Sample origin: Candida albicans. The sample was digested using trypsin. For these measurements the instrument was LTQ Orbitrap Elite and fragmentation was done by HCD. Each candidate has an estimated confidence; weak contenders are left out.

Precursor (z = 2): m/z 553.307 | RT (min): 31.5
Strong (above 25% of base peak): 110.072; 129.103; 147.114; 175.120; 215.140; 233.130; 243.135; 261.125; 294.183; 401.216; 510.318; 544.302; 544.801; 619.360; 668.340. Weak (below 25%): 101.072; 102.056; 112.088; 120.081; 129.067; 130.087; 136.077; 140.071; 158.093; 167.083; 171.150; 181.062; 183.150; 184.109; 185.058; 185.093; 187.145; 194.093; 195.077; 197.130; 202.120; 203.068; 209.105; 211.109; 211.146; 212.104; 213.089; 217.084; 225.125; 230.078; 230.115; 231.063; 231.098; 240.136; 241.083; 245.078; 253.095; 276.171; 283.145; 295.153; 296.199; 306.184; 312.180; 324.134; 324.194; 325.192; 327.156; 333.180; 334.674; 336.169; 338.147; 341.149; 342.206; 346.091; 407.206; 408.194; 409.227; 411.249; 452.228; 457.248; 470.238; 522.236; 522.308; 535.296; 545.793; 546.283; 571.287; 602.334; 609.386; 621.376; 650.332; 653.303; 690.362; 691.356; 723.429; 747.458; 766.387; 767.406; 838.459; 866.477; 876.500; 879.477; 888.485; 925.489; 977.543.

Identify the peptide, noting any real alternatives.
QTEKPLFSR
P(correct): 99%

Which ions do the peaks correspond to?
619.360: y5, 175.120: y1, 544.801: precursor-H2O(2+)+i, 544.302: precursor-H2O(2+), 102.056: imm. E, 876.500: y7, 212.104: b2-H2O, 213.089: b2-NH3, 457.248: b8-H2O(2+), 747.458: y6, 120.081: imm. F, 101.072: a1, 230.115: b2, 522.308: y4, 341.149: b3-H2O, 158.093: y1-NH3, 977.543: y8, 602.334: y5-NH3, 202.120: a2, 112.088: imm. R-NH3
Looks chimeric with: EEDDDESDNVVVHR (3+, m/z 553.24): 312.180: y2, 411.249: y3, 510.318: y4, 609.386: y5, 723.429: y6, 838.459: y7, 925.489: y8